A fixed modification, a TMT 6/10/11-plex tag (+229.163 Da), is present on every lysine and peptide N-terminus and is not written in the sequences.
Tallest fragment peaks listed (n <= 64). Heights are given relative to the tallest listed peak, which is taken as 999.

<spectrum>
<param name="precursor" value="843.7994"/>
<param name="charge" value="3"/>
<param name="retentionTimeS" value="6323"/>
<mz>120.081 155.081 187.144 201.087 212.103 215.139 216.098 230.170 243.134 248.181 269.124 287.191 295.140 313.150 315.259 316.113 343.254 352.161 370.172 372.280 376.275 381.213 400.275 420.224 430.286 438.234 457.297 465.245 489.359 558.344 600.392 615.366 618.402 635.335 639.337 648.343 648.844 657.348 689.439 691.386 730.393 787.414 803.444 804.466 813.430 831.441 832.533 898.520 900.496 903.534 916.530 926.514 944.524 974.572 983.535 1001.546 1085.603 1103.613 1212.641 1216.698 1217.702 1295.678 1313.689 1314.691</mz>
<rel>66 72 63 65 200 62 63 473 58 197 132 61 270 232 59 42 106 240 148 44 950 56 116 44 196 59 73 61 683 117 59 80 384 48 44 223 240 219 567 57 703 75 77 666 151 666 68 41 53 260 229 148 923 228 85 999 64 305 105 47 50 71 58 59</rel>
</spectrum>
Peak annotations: 376.275 -> y1, 489.359 -> y2, 618.402 -> y3, 689.439 -> y4, 804.466 -> y5, 903.534 -> y6, 974.572 -> y7, 1103.613 -> y8, 1216.698 -> y9, 900.496 -> y15 2+, 287.191 -> b1, 400.275 -> b2, 457.297 -> b3, 558.344 -> b4, 615.366 -> b5, 730.393 -> b6, 831.441 -> b7, 944.524 -> b8, 1001.546 -> b9, 1212.641 -> b11, 1313.689 -> b12, 600.392 -> y3-H2O, 1085.603 -> y8-H2O, 813.430 -> b7-H2O, 926.514 -> b8-H2O, 983.535 -> b9-H2O, 1295.678 -> b12-H2O, 372.280 -> a2, 803.444 -> a7, 916.530 -> a8, 155.081 -> internal GP, 187.144 -> internal TL-CO, 201.087 -> internal EA, 212.103 -> internal PN, 215.139 -> internal TL, 216.098 -> internal NT, 243.134 -> internal IE, 269.124 -> internal GPN, 295.140 -> internal PNT-H2O, 313.150 -> internal PNT, 316.113 -> internal DAE, 370.172 -> internal GPNT, 230.170 -> cleaved tag, 1217.702 -> y9 iso1, 1314.691 -> b12 iso1
Best match: GLGTGDTLGPNTIEAVDAEIK, probability 99%
Elemental formula: C104[13C]8H187N25[15N]2O38; Precursor mass error: +1.0 ppm; Cleavages seen: 19 of 20; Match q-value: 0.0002; Source protein: ATP-dependent zinc metalloprotease YME1L (YME1L, F3YDF1); Position in protein: 672-692; Organism: Drosophila melanogaster; Order not fixed by the main ion series: P10-N11

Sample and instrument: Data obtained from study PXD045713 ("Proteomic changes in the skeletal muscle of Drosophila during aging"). The sample was taken from Drosophila melanogaster. The sample: run type: fraction series; strain: w1118; material: thorax (skeletal muscle), male; mixed conditions: age 1 week and 8 weeks; fraction: 9. Proteolytic enzyme: trypsin. Mass spectrometer Orbitrap Fusion, fragmentation HCD.